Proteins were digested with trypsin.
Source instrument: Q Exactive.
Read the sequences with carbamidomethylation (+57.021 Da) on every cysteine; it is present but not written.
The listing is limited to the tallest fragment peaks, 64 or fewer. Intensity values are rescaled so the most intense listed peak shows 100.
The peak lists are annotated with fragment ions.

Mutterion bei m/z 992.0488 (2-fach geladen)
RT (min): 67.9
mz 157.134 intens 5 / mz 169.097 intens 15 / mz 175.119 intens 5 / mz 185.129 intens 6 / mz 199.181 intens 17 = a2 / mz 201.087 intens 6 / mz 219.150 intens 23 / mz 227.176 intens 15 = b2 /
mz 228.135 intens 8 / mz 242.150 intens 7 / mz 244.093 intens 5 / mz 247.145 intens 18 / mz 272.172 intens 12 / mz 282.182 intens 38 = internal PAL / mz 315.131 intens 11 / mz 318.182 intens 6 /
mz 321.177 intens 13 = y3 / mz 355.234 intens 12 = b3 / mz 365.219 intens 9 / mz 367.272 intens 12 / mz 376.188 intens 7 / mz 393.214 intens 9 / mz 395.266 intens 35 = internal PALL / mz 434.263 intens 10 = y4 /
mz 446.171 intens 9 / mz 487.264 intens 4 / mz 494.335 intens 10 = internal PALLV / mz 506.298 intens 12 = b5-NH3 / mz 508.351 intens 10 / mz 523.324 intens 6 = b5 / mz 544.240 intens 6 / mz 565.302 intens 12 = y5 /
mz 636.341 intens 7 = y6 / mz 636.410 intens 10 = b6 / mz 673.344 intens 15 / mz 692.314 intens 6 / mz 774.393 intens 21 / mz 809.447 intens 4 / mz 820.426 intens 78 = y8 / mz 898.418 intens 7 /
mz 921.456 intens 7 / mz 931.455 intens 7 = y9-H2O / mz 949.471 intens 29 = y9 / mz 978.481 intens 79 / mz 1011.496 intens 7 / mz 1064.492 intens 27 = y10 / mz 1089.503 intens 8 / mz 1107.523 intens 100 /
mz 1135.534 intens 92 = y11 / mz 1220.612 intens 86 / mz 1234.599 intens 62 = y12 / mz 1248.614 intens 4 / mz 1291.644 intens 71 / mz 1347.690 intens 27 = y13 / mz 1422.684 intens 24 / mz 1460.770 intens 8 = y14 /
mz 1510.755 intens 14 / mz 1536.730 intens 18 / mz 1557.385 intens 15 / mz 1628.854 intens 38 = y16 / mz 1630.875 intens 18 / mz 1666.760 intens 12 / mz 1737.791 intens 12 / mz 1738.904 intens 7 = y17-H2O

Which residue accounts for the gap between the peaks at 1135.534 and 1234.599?
A difference of 99.065 is observed; it matches valine (V), residue mass 99.068.

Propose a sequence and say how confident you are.
1) ILQPALLVADEPSAMLSSK [near certain, 99%]
Probably co-isolated: FVAENMAIEGFTWNTPR (2+, m/z 991.98): y1 175.119, b2 247.145, y2 272.172, b3 318.182, y4 487.264, y5 673.344, b6 692.314, y6 774.393, y7 921.456, y8 978.481, y9 1107.523, y10 1220.612, y11 1291.644, y12 1422.684, y13 1536.730